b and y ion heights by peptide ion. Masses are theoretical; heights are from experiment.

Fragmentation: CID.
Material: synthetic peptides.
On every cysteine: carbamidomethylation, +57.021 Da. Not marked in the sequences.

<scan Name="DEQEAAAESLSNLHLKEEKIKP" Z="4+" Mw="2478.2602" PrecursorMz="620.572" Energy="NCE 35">
<mz_array>179.128 243.176 244.166 245.077 248.481 291.180 307.697 328.874 357.250 372.219 373.135 412.255 436.266 450.270 479.280 485.345 502.178 545.986 561.338 573.215 579.620 589.000 612.679 614.387 622.634 644.252 660.037 665.648 674.901 708.347 715.289 718.417 743.430 745.737 746.041 748.337 774.959 788.740 788.752 818.475 844.332 871.525 882.996 918.515 933.447 954.033 984.609 989.552 1044.448 1118.558 1121.668 1131.480 1245.523 1348.795 1358.607</mz_array>
<intensity_array>2 7 20 119 1 1 8 12 11 5 39 5 10 8 16 23 58 82 39 51 17 118 62 4 1 36 120 24 31 21 30 166 21 999 999 7 41 80 80 189 15 5 51 50 11 28 2 30 3 2 2 3 1 1 1</intensity_array>
<ion>"y3++" "y4++" "y2" "b2" "y6+++" "y7+++" "y5++" "y8+++" "y3" "y6++" "b3" "y10+++" "y7++" "y11+++" "y12+++" "y4" "b4" "y14+++" "y9++" "b5" "b16+++" "y15+++" "y16+++" "y5" "b17+++" "b6" "y18+++" "b18+++" "y11++" "b19+++" "b7" "y12++" "y6" "y20+++" "b20+++" "b14++" "y13++" "b21+++" "y21+++" "y14++" "b8" "y7" "y15++" "y16++" "b17++" "y17++" "y8" "y18++" "b10" "b20++" "y9" "b11" "b12" "y11" "b13"</ion>
</scan>

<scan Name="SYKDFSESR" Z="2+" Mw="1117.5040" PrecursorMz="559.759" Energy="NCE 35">
<mz_array>175.119 251.103 262.151 313.151 321.150 370.664 379.198 391.194 429.187 434.712 478.226 494.225 516.243 625.294 641.293 728.325 740.321 857.368 868.416 944.400 1031.479</mz_array>
<intensity_array>66 84 337 9 4 9 30 57 9 993 206 240 126 506 84 24 999 137 288 41 2</intensity_array>
<ion>"y1" "b2" "y2" "y5++" "b5++" "y6++" "b3" "y3" "b7++" "y7++" "y4" "b4" "y8++" "y5" "b5" "b6" "y6" "b7" "y7" "b8" "y8"</ion>
</scan>

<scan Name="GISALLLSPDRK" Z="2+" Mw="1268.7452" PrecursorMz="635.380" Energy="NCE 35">
<mz_array>258.145 303.214 329.182 358.208 418.241 442.266 471.293 506.811 515.294 550.327 555.350 562.327 602.326 668.434 715.410 755.466 828.494 852.519 941.578 967.546 1012.615 1099.647 1123.647</mz_array>
<intensity_array>12 234 90 5 21 214 53 75 455 300 319 9 999 189 718 171 534 4 152 97 28 42 86</intensity_array>
<ion>"b3" "y2" "b4" "y6++" "y3" "b5" "y8++" "y9++" "y4" "y10++" "b6" "b11++" "y5" "b7" "y6" "b8" "y7" "b9" "y8" "b10" "y9" "y10" "b11"</ion>
</scan>

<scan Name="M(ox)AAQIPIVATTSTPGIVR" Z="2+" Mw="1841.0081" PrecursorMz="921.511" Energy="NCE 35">
<mz_array>274.187 290.117 387.271 418.175 444.293 466.264 531.260 541.346 551.317 607.859 628.312 642.393 712.927 729.425 741.396 776.956 812.475 830.473 840.465 847.994 911.502 931.521 1002.558 1012.550 1101.626 1113.597 1200.629 1214.710 1301.677 1311.763 1424.847 1455.751 1552.906 1568.835 1667.904</mz_array>
<intensity_array>2 20 5 64 14 3 273 206 9 4 35 101 12 58 41 17 25 70 102 11 57 94 167 40 68 29 40 10 68 999 71 3 38 14 17</intensity_array>
<ion>"y2" "b3" "y3" "b4" "y4" "y9++" "b5" "y5" "y11++" "y12++" "b6" "y6" "y14++" "y7" "b7" "y15++" "y16++" "y8" "b8" "y17++" "b9" "y9" "y10" "b10" "y11" "b11" "b12" "y12" "b13" "y13" "y14" "b15" "y15" "b16" "b17"</ion>
</scan>

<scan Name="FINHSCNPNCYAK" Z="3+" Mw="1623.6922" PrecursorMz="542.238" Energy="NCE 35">
<mz_array>191.110 218.150 261.160 271.126 300.150 328.147 375.203 376.673 380.166 381.213 433.695 437.187 485.714 512.262 513.710 541.244 557.226 599.294 622.750 625.756 655.287 682.777 704.282 739.319 739.801 752.340 759.324 866.383 873.367 970.420 1084.463 1113.445</mz_array>
<intensity_array>2 30 92 8 4 12 54 855 62 71 108 239 95 113 17 2 16 17 27 141 168 999 24 172 172 864 84 110 364 5 5 4</intensity_array>
<ion>"y3++" "y2" "b2" "y4++" "b5++" "y5++" "b3" "y6++" "b6++" "y3" "y7++" "b7++" "b8++" "b4" "y8++" "y4" "y9++" "b5" "b10++" "y10++" "y5" "y11++" "b11++" "y12++" "b12++" "y6" "b6" "y7" "b7" "b8" "b9" "y9"</ion>
</scan>

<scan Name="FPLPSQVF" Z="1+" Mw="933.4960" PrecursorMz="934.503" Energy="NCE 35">
<mz_array>265.155 358.213 393.213 455.265 480.245 542.297 577.298 670.356 690.382 769.424 787.435</mz_array>
<intensity_array>1 25 20 30 26 85 999 197 217 713 114</intensity_array>
<ion>"y2" "b3" "y3" "b4" "y4" "b5" "y5" "b6" "y6" "b7" "y7"</ion>
</scan>

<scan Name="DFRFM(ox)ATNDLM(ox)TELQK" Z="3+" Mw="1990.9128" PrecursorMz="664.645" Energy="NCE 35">
<mz_array>210.106 259.153 263.103 275.171 357.157 383.194 388.255 392.676 419.204 439.736 443.200 497.250 500.221 517.298 554.271 557.735 566.272 604.795 614.277 618.346 640.314 687.794 713.308 738.318 765.381 784.345 787.365 802.840 859.382 865.416 878.465 885.392 923.411 993.492 999.435 1107.535 1114.462 1208.583 1227.546 1279.620 1374.582 1426.655 1475.629 1604.672</mz_array>
<intensity_array>6 27 49 79 79 104 150 65 94 209 240 128 189 240 233 622 118 208 777 586 452 490 283 253 999 230 168 163 428 383 264 188 924 173 100 121 163 20 64 6 10 2 1 10</intensity_array>
<ion>"b3++" "y4++" "b2" "y2" "b5++" "y6++" "y3" "b6++" "b3" "y7++" "b7++" "y8++" "b8++" "y4" "y9++" "b9++" "b4" "y10++" "b10++" "y5" "y11++" "b11++" "b5" "b12++" "y6" "b6" "y13++" "b13++" "b14++" "y14++" "y7" "b7" "b15++" "y8" "b8" "y9" "b9" "y10" "b10" "y11" "b11" "y12" "b12" "b13"</ion>
</scan>

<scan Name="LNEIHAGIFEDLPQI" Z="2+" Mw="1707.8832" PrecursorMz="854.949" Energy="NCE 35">
<mz_array>260.160 357.177 357.213 368.193 470.261 470.297 498.269 585.324 607.320 620.304 620.322 676.846 676.864 678.357 714.367 725.372 735.378 741.385 789.402 798.407 848.462 861.435 974.519 995.531 1031.541 1102.578 1124.573 1239.600 1239.637 1352.684 1352.721 1449.737 1481.763 1577.796</mz_array>
<intensity_array>5 431 431 2 58 58 2 11 26 13 13 15 15 32 19 36 29 46 282 40 21 8 7 75 10 22 83 165 165 999 999 11 5 1</intensity_array>
<ion>"y2" "b3" "y3" "b7++" "b4" "y4" "b9++" "y5" "b5" "b11++" "y11++" "b12++" "y12++" "b6" "y6" "b13++" "b7" "y13++" "b14++" "y14++" "b8" "y7" "y8" "b9" "y9" "y10" "b10" "b11" "y11" "b12" "y12" "b13" "y13" "b14"</ion>
</scan>

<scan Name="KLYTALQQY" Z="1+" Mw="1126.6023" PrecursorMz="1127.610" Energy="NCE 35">
<mz_array>405.250 438.198 506.297 551.282 577.334 622.320 690.419 723.367 818.477 886.430 946.536 999.515</mz_array>
<intensity_array>44 26 41 23 266 17 607 59 774 80 999 30</intensity_array>
<ion>"b3" "y3" "b4" "y4" "b5" "y5" "b6" "y6" "b7" "y7" "b8" "y8"</ion>
</scan>

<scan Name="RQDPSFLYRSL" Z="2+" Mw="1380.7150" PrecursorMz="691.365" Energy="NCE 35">
<mz_array>219.134 285.167 326.195 366.177 375.235 400.194 422.719 443.245 491.771 497.247 504.251 538.298 582.301 584.279 613.314 625.817 651.382 731.347 798.451 844.431 885.483 982.536 1007.495 1097.563 1225.621 1250.628</mz_array>
<intensity_array>1 47 1 6 5 769 2 3 2 3 2 8 56 11 9 71 19 24 8 38 5 999 19 13 13 1</intensity_array>
<ion>"y2" "b2" "y5++" "b6++" "y3" "b3" "b7++" "y7++" "y8++" "b4" "b8++" "y4" "b9++" "b5" "y10++" "b10++" "y5" "b6" "y6" "b7" "y7" "y8" "b8" "y9" "y10" "b10"</ion>
</scan>